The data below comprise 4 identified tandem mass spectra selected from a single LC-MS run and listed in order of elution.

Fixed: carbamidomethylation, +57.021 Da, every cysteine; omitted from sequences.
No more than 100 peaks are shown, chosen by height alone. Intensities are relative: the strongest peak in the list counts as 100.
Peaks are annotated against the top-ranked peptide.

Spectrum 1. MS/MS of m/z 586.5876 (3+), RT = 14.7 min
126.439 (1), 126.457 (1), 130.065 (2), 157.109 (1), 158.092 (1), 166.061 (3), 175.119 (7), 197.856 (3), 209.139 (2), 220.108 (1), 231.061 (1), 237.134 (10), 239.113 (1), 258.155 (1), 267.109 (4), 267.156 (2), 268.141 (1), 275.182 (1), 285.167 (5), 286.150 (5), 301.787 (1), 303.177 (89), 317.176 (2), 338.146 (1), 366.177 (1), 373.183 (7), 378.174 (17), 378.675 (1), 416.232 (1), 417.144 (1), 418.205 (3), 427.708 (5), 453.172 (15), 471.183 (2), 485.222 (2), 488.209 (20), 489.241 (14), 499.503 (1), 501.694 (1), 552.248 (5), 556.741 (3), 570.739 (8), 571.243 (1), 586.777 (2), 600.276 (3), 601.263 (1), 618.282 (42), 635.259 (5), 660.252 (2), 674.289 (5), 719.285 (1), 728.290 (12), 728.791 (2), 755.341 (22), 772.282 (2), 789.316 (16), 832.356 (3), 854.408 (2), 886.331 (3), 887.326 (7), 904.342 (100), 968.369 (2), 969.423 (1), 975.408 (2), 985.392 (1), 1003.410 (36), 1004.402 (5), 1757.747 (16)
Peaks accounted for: 175.119 y1 +R, 303.177 y2 +Q, 418.205 y3 +D, 489.241 y4 +A, 618.282 y5 +E, 755.341 y6 +H, 378.174 y6++, 854.408 y7 +V, 427.708 y7++, 485.222 y8++ +D, 258.155 b2 +RT, 373.183 b3 +D, 488.209 b4 +D, 674.289 b5 +W, 789.316 b6 +D, 904.342 b7 +D, 1003.410 b8 +V, 570.739 b9++ +H, 635.259 b10++ +E, 728.290 b12++ +AD, 157.109 y1-H2O, 158.092 y1-NH3, 285.167 y2-H2O, 286.150 y2-NH3, 600.276 y5-H2O, 601.263 y5-NH3, 471.183 b4-NH3, 772.282 b6-NH3, 886.331 b7-H2O, 985.392 b8-H2O, 719.285 b12-H2O++, 1757.747 precursor, 209.139 int. VH-CO, 231.061 int. DD, 237.134 int. VH, 239.113 int. HE-CO, 267.109 int. HE, 338.146 int. HEA, 366.177 int. VHE, 453.172 int. HEAD, 378.675 y6++ M+1, 571.243 b9++ M+1, 728.791 b12++ M+1
ID: RTDDWDDVHEADQR (confidence 99%)
Matched intensity: 91%
Precursor neutral mass: 1756.741 Da
Order not fixed by the main ion series: R1-T2

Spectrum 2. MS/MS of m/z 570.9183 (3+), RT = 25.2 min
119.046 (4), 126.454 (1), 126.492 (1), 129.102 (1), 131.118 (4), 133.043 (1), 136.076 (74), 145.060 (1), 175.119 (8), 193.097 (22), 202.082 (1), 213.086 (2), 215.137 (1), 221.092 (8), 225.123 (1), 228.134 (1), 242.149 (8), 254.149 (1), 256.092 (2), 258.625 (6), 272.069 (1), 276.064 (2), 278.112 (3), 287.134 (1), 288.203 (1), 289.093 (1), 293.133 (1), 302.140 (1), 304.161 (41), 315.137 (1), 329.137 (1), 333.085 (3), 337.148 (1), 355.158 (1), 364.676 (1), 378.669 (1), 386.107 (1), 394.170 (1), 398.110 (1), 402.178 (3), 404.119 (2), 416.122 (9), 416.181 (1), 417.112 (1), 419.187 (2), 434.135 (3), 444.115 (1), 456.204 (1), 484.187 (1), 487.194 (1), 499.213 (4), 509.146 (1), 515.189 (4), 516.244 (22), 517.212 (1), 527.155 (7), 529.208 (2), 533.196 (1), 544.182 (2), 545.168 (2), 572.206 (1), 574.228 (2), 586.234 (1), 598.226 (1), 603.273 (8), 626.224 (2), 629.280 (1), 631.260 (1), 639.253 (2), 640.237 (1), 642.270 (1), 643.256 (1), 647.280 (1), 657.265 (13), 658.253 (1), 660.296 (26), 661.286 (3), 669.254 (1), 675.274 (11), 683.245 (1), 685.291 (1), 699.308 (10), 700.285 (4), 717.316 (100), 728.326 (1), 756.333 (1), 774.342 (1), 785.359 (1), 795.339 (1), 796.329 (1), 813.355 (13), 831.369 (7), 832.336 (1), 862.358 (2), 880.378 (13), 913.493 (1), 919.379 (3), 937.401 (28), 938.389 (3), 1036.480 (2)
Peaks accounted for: 175.119 y1 +R, 304.161 y2 +E, 419.187 y3 +D, 516.244 y4 +P, 258.625 y4++, 603.273 y5 +S, 302.140 y5++, 660.296 y6 +G, 717.316 y7 +G, 880.378 y8 +Y, 937.401 y9 +G, 1036.480 y10 +V, 242.149 b2 +LQ, 402.178 b3 +C, 517.212 b4 +D, 574.228 b5 +G, 675.274 b6 +T, 774.342 b7 +V, 831.369 b8 +G, 287.134 y2-NH3, 499.213 y4-NH3, 293.133 y5-H2O++, 699.308 y7-H2O, 700.285 y7-NH3, 862.358 y8-H2O, 919.379 y9-H2O, 225.123 b2-NH3, 657.265 b6-H2O, 658.253 b6-NH3, 756.333 b7-H2O, 813.355 b8-H2O, 647.280 a6, 145.060 int. GS, 193.097 int. GY-CO, 202.082 int. GGS, 213.086 int. PD, 221.092 int. GY, 276.064 int. CD, 278.112 int. GYG, 333.085 int. CDG, 434.135 int. CDGT, 133.043 immonium C(cam), 136.076 immonium Y
ID: LQCDGTVGYGGSPDER (confidence 99%)
Matched intensity: 84%
Precursor neutral mass: 1709.733 Da
Order not fixed by the main ion series: L1-Q2

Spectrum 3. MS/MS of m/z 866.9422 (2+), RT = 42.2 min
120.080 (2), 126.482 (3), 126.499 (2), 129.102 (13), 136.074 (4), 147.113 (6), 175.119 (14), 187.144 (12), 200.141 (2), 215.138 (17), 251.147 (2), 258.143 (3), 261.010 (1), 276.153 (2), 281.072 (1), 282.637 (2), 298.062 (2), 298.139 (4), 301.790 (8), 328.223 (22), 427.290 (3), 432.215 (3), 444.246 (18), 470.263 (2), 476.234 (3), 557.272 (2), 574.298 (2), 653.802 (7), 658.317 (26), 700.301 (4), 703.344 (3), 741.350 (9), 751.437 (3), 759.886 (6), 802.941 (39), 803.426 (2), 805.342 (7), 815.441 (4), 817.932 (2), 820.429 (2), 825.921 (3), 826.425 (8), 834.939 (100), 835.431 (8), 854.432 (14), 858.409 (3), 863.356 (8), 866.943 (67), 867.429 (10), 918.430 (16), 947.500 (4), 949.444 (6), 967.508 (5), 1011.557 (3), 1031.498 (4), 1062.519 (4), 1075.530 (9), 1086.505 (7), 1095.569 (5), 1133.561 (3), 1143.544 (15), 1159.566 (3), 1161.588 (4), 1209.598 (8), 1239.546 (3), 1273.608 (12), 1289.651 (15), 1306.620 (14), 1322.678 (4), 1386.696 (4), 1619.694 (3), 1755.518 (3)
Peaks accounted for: 175.119 y1 +R, 432.215 y4 +AAD, 658.317 y6 +PE, 805.342 y7 +M[Oxidation], 918.430 y8 +L, 1031.498 y9 +I, 1159.566 y10 +Q, 1273.608 y11 +N, 1386.696 y12 +L, 200.141 b2 +KA, 574.298 b5 +M[Oxidation]LN, 815.441 b7 +QI, 741.350 y7-CH4SO, 854.432 y8-CH4SO, 967.508 y9-CH4SO, 1095.569 y10-CH4SO, 557.272 b5-NH3, 751.437 b7-CH4SO, 1011.557 b9-CH4SO, 834.939 precursor-CH4SO++, 858.409 precursor-NH3++
ID: KAM[Oxidation]LNQILM[Oxidation]PEAADR (confidence 98%)
Matched intensity: 37%
Precursor neutral mass: 1731.870 Da
Order not fixed by the main ion series: K1-A2, P10-E11, A12-D14
Probable co-eluting peptide: TILVYGHYDVQPAEK/2 at m/z 866.95, with 147.113 y1, 215.138 b2, 276.153 y2, 328.223 b3, 427.290 b4, 444.246 y4, 1062.519 b9, 1143.544 y10, 1161.588 b10, 1289.651 b11

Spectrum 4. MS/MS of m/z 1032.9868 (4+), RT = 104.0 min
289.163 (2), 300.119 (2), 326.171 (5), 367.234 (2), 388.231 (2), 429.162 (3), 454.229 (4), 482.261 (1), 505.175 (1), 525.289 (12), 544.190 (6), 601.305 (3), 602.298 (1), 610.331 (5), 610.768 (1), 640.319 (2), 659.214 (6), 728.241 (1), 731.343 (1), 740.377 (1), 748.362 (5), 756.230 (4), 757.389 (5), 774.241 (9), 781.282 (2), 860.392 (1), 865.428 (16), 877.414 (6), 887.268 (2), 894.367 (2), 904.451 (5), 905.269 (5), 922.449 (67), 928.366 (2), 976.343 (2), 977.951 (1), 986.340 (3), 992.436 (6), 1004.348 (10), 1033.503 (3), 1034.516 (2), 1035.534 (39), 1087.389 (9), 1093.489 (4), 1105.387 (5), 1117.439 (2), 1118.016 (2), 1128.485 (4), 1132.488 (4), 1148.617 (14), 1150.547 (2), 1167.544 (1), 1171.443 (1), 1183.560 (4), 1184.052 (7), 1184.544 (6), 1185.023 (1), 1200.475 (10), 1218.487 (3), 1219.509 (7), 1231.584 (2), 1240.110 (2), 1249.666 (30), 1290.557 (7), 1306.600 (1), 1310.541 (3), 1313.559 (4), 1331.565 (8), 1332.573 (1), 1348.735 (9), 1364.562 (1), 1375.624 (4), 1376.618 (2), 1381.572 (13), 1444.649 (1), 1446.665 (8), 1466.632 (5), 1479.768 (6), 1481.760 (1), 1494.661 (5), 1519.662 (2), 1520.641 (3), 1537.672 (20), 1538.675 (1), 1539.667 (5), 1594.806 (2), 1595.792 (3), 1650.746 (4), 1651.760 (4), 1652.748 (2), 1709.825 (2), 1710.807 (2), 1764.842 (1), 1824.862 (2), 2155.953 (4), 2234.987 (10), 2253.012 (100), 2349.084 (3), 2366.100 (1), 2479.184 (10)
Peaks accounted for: 289.163 y2 +NR, 388.231 y3 +V, 525.289 y4 +H, 640.319 y5 +D, 865.428 y7 +PQ, 922.449 y8 +G, 1035.534 y9 +I, 1148.617 y10 +I, 1249.666 y11 +T, 1348.735 y12 +V, 1479.768 y13 +M, 1594.806 y14 +D, 1709.825 y15 +D, 1824.862 y16 +D, 2155.953 y19 +SDE, 2253.012 y20 +P, 2366.100 y21 +L, 1183.560 y21++, 2479.184 y22 +I, 1240.110 y22++, 367.234 b4, 482.261 b5 +D, 757.389 b7 +QF, 904.451 b8 +F, 1306.600 b12, 1466.632 b13 +C, 1537.672 b14 +A, 1650.746 b15 +I, 2234.987 y20-H2O, 1118.016 y20-H2O++, 2349.084 y21-NH3, 1519.662 b14-H2O, 1520.641 b14-NH3, 300.119 int. PSD, 326.171 int. PLD, 429.162 int. PSDE, 454.229 int. PLDQ, 544.190 int. PSDED, 659.214 int. PSDEDD, 748.362 int. PLDQFF, 1184.052 y21++ M+1, 1184.544 y21++ M+2, 1538.675 b14 M+1, 1651.760 b15 M+1
ID: GVPLDQFFEDTGCAIILPSDEDDDMVTIIGPQDHVNR (confidence 99%)
Matched intensity: 69%
Precursor neutral mass: 4127.918 Da
Order not fixed by the main ion series: G1-L4, Q6-F7, E9-G12, S19-E21, P31-Q32, N36-R37

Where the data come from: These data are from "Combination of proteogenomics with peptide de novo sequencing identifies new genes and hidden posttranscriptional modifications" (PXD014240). In terms of species, the sample is from Sordaria macrospora. The protease here was trypsin.